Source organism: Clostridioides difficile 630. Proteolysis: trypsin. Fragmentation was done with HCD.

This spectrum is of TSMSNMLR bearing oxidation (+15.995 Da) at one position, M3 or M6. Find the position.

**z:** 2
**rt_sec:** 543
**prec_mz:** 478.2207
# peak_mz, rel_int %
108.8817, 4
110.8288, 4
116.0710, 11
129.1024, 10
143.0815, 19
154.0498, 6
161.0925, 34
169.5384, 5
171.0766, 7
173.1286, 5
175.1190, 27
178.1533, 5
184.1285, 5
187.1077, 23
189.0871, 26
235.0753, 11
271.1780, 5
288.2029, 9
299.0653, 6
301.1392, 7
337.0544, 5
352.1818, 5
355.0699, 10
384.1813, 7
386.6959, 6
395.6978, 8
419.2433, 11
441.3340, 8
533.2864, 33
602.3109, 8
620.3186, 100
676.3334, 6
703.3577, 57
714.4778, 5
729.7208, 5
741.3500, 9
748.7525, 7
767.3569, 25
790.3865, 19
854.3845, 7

The peptide is TSM[+15.9949]SNMLR; the site is M3. The observation of y3 at 419.2433, y4 at 533.2864 and y5 at 620.3186 is consistent with M3 and inconsistent with M6.

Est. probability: 0.99
Fragment ions: y5 (620.3186), y6-CH4SO (703.3577), a2 (161.0925), y4 (533.2864), y1 (175.1190), b2 (189.0871), y6 (767.3569), y7-CH4SO (790.3865), internal SM[+15.9949] (235.0753), y3 (419.2433), y2 (288.2029), y5-H2O (602.3109), b2-H2O (171.0766), y7 (854.3845), y6^2 (384.1813), y6-CH4SO^2 (352.1818), y2-NH3 (271.1780)